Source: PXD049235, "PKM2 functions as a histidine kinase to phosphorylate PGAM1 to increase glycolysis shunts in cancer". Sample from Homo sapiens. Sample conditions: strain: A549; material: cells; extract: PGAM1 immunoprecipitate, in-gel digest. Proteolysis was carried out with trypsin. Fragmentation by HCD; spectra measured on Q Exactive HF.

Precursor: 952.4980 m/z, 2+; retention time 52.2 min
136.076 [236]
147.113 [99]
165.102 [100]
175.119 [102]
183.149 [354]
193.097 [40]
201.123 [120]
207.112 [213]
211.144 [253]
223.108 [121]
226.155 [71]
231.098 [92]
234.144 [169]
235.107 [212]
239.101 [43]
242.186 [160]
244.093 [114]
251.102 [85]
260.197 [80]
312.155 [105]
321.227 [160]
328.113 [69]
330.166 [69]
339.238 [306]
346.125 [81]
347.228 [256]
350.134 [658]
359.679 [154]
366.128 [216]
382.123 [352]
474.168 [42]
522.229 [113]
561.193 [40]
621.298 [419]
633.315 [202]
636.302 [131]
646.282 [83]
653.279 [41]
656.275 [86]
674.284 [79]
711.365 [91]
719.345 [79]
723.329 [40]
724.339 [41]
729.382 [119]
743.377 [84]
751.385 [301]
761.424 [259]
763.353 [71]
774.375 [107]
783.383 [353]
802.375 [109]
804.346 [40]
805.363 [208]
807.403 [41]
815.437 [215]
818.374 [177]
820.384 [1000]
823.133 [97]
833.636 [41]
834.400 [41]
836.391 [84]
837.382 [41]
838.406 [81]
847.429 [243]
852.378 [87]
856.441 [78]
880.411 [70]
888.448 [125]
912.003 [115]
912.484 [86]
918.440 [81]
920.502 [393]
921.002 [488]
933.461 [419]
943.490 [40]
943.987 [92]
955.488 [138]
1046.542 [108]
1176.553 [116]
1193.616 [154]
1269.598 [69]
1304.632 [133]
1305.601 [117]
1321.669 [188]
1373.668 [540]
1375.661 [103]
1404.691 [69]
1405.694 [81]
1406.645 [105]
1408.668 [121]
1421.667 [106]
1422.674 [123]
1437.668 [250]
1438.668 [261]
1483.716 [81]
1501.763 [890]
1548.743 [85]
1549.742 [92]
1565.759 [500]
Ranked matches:
* PIKPM[+15.9949]QFLGDEETVRK (prob. 90%)
* PIKP[+15.9949]MQFLGDEETVRK (prob. 5%)
These differ only in where the modification sits.
PTMs: oxidation on M5
Molecular formula: C84H138N22O26S
Calculated mass: 1902.9873 Da
Precursor error: -3.1 ppm
Share of listed intensity explained: 37%
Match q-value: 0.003
Protein match: Phosphoglycerate mutase 1 (PGAM1, P18669)
Residues: 226-241
Protein's organism: Homo sapiens
Measured neutral mass: 1902.981 Da
Order taken from the database: P1-I2, P4-M5, G9-R15
What each peak is under the best match: 147.113 (y1), 183.149 (a2), 211.144 (b2), 312.155 (internal ETV-H2O), 321.227 (b3-H2O), 330.166 (internal ETV), 339.238 (b3), 751.385 (y13-CH4SO^2+), 774.375 (y13-H2O^2+), 783.383 (y13^2+), 815.437 (y14-CH4SO^2+), 847.429 (y14^2+), 920.502 (parent-CH4SO^2+), 921.002 (parent-CH4SO^2+ iso1), 933.461 (y8), 943.490 (parent-H2O^2+), 943.987 (parent-NH3^2+), 1046.542 (y9), 1193.616 (y10), 1304.632 (y11-NH3), 1321.669 (y11), 1501.763 (y13-CH4SO), 1548.743 (y13-NH3), 1549.742 (y13-NH3 iso1), 1565.759 (y13)